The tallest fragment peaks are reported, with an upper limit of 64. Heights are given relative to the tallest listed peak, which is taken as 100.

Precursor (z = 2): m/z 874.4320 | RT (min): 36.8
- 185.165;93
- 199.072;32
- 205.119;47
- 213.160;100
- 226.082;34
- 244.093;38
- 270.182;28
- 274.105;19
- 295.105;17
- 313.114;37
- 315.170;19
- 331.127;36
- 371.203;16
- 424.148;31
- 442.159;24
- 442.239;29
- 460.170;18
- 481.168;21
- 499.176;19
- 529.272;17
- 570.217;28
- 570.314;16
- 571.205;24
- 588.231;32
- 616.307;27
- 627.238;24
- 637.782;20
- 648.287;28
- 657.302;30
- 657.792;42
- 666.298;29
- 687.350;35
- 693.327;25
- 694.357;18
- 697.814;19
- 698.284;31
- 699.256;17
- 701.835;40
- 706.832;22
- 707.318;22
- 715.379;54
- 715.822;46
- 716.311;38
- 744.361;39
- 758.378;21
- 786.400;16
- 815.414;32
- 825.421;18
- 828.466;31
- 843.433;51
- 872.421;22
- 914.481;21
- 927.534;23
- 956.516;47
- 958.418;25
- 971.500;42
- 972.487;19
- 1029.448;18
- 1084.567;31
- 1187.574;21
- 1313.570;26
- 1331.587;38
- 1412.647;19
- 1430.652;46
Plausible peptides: {"ENSEGAGAK(gg)ASSAGVLVS": "very high, 99%"}
PTMs: a diglycine remnant of ubiquitin on K9
Molecular formula: C70H118N22O30
Calculated monoisotopic mass: 1746.8384 Da
Share of listed intensity explained: 57%
Bond coverage: 10 of 17
Protein: Prefoldin subunit 2 (PFDN2, Q9UHV9)
Organism: Homo sapiens
Measured neutral mass: 1746.849 Da
Annotated peaks: int VL-CO 185.165, y2 205.119, int VL 213.160, b2-H2O 226.082, b2 244.093, int GVL 270.182, int SEG 274.105, b3-H2O 313.114, b3 331.127, int GAK(gg) 371.203, b4-H2O 442.159, int AGAK(gg) 442.239, b4 460.170, b5-H2O 499.176, b6-H2O 570.217, b6-NH3 571.205, b6 588.231, b7-H2O 627.238, b13²⁺ 637.782, b14-H2O²⁺ 657.302, b14-NH3²⁺ 657.792, b14²⁺ 666.298, b8-H2O 698.284, b8-NH3 699.256, b15-H2O²⁺ 706.832, b15-NH3²⁺ 707.318, b15²⁺ 715.822, y16-NH3²⁺ 744.361, b9 958.418, b10 1029.448, b14-H2O 1313.570, b14 1331.587, b15-H2O 1412.647, b15 1430.652

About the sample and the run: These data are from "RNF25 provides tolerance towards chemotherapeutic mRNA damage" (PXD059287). The sample derives from Homo sapiens. The sample: strain: HAP1; material: cells; dose: 5 µM; time: 4 hours; extract: diGly (ubiquitin remnant) peptide enrichment. Peptides were produced with trypsin as the protease. Instrument used: Q Exactive Plus. Fragmentation used: HCD.